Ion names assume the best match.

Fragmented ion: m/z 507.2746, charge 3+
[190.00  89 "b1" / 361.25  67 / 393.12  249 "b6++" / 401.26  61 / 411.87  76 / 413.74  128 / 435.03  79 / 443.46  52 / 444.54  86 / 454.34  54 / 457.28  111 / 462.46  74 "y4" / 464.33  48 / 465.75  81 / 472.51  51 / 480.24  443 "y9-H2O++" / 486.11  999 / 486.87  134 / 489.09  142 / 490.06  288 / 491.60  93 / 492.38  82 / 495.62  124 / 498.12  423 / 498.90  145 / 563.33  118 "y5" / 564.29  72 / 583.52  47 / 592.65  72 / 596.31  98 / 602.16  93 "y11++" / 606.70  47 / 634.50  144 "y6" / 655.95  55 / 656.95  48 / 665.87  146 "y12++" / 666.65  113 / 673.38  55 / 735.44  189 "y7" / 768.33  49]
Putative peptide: (ac)-M(ox)KKPELTATSVEK, 98%
Modifications: acetylation on the N-terminus and oxidation on M1
Calculated monoisotopic mass: 1518.7963 Da
Mass error: +3.7 ppm
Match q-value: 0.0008

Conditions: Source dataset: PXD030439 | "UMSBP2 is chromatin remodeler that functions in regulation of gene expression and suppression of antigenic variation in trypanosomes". The sample originates from Trypanosoma brucei. The sample: material: cell lysate; treatment: affinity pull-down with TbUMSBP2 bait; extract: high-salt eluate, SDS-PAGE gel band, tryptic digest. For digestion, trypsin was used. Fragmentation: CID; instrument: LTQ Orbitrap. Fragments were measured at unit resolution, so match them within 0.5 m/z.